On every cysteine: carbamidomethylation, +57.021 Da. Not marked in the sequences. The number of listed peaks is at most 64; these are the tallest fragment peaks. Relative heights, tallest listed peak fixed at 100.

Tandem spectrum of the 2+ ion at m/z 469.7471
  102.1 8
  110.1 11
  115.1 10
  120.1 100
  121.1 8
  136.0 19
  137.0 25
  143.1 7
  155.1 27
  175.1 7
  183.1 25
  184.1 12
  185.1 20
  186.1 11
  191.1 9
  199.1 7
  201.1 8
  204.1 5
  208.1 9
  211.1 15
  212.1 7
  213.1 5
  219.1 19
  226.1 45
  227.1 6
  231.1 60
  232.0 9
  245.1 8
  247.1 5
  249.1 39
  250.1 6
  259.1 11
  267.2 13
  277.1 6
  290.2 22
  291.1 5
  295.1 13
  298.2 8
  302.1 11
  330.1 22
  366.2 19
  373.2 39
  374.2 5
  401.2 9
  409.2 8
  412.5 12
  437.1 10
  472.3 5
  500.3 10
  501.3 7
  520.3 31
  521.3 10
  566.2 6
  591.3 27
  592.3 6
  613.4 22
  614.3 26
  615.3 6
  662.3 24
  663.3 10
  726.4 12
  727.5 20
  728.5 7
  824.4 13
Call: EFAAFFAK(+8.01)
Est. probability: 99%
Molecular formula: C41[13C]6H63N7[15N]2O11 | Matched intensity: 46% | Bond coverage: 6 of 7
Peak annotations: 102.1 a1, 120.1 immonium F, 137.0 y1-H2O, 155.1 y1, 208.1 y2-H2O, 226.1 y2, 249.1 a2, 259.1 b2-H2O, 277.1 b2, 330.1 b3-H2O, 373.2 y3, 374.2 y3 M+1, 401.2 b4-H2O, 520.3 y4, 521.3 y4 M+1, 566.2 b5, 591.3 y5, 592.3 y5 M+1, 662.3 y6, 663.3 y6 M+1

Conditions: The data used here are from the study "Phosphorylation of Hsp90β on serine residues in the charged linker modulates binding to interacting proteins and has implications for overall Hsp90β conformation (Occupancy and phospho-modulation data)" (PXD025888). Species of origin: Homo sapiens. Recorded on Orbitrap Fusion. MS2 resolution: low (0.5 m/z tolerance).